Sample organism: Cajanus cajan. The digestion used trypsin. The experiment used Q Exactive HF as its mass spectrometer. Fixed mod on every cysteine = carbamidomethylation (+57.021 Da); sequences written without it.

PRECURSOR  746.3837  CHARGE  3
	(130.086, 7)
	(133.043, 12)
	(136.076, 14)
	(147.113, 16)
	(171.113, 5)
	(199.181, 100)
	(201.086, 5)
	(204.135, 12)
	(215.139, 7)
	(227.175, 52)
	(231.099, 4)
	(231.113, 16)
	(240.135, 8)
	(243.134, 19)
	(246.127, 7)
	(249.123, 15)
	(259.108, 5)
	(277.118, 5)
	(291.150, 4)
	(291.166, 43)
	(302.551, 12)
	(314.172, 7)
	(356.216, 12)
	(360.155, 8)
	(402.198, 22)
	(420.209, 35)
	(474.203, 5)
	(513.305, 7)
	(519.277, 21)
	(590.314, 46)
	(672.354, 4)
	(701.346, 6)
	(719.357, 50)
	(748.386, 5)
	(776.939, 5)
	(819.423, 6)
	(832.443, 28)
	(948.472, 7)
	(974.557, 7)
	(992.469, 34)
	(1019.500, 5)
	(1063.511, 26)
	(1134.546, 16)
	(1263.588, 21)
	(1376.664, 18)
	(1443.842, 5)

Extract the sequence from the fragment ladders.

For precursor m/z 746.3837 and charge 3+: neutral mass 2236.129 Da.

We read the y series from the C-terminus, starting from water plus a proton (19.018):
y1 147.113: +128.095 = K
y2 204.135: +57.022 = G
y3 291.166: +87.031 = S
y4 420.209: +129.043 = E
y5 519.277: +99.068 = V
y6 590.314: +71.037 = A
y7 719.357: +129.043 = E
y8 832.443: +113.086 = L/I
y9 992.469: +160.026 = C(+57.02)
y10 1063.511: +71.042 = A
y11 1134.546: +71.035 = A
y12 1263.588: +129.042 = E
y13 1376.664: +113.076 = L/I
Interval from the last y ion to the full peptide (MH+): 860.47 = an unassigned stretch

Beginning at a proton (1.007), read the b ions from the N-terminus:
b2 227.175: +226.168 = possibly L/I + L/I
b3 356.216: +129.041 = E
b ion 974.557: +618.341 = an unassigned stretch

Between the cleavages of b 356.216 and y 1376.664, by the precursor mass: 505.26 = an unassigned stretch

Partial sequence: [226.168]E[505.26]LEAACLEAVESGK. Each L may be isoleucine.

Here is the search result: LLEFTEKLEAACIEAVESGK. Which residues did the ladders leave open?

LL accounts for the 226.168 gap (calc. 226.168).
FTEK accounts for the 505.26 gap (calc. 505.254).
The whole peptide comes to 2236.130 Da, against 2236.129 measured.

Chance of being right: 0.99
What each peak is: {"199.181": "a2", "227.175": "b2", "719.357": "y7", "590.314": "y6", "291.166": "y3", "420.209": "y4", "992.469": "y9", "832.443": "y8", "1063.511": "y10", "402.198": "y4-H2O", "519.277": "y5", "1263.588": "y12", "243.134": "LE internal", "1376.664": "y13", "231.113": "FT-H2O internal", "1134.546": "y11", "147.113": "y1", "249.123": "FT internal", "356.216": "b3", "133.043": "imm C(cam)", "204.135": "y2", "130.086": "y1-NH3", "314.172": "LEA internal", "215.139": "LE-CO internal", "974.557": "b8", "701.346": "y7-H2O", "277.118": "EF internal", "259.108": "EF-H2O internal", "474.203": "ACIE internal", "171.113": "AV internal", "201.086": "EA internal", "231.099": "TE internal"}